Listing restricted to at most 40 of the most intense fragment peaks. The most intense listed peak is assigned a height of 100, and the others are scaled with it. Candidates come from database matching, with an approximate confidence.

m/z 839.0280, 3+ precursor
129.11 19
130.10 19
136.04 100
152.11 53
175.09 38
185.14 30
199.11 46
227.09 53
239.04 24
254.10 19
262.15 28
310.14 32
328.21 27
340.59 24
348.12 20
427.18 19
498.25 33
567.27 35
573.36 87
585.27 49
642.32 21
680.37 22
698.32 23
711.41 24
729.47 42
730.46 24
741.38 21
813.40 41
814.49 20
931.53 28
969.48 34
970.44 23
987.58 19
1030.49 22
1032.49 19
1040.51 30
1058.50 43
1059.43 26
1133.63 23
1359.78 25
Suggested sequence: HTGMASIDSSAPETTSDSS(+79.97)PTLSR [75%] / HTGMASIDSSAPETTSDS(+79.97)SPTLSR [15%] / HTGMASIDSSAPETTS(+79.97)DSSPTLSR [5%]
Protein: Zinc finger SWIM domain-containing protein 8 (Zswim8, Q3UHH1) | Position in protein: 1140-1163 | Protein's organism: Mus musculus | Measured neutral mass: 2514.062 Da
Annotated peaks, assuming the first: 175.09 [y1]; 239.04 [b2]; 262.15 [y2]; 427.18 [b4]; 498.25 [b5]; 567.27 [b6-H2O or y11-H3PO4^2+]; 573.36 [y5]; 585.27 [b6]; 642.32 [y6-H3PO4]; 680.37 [b7-H2O or y13-H3PO4^2+]; 698.32 [b7]; 729.47 [y13^2+]; 813.40 [b8]; 814.49 [b8 iso1]; 931.53 [y9-H3PO4]; 969.48 [b10-H2O]; 970.44 [b10-H2O iso1]; 987.58 [b10]; 1030.49 [a11]; 1032.49 [y10-H3PO4]; 1040.51 [b11-H2O]; 1058.50 [b11]; 1059.43 [b11 iso1]; 1133.63 [y11-H3PO4]

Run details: The sample comes from Mus musculus. Note that the instrument was Orbitrap Fusion Lumos. Fragment m/z values are accurate only to about 0.5.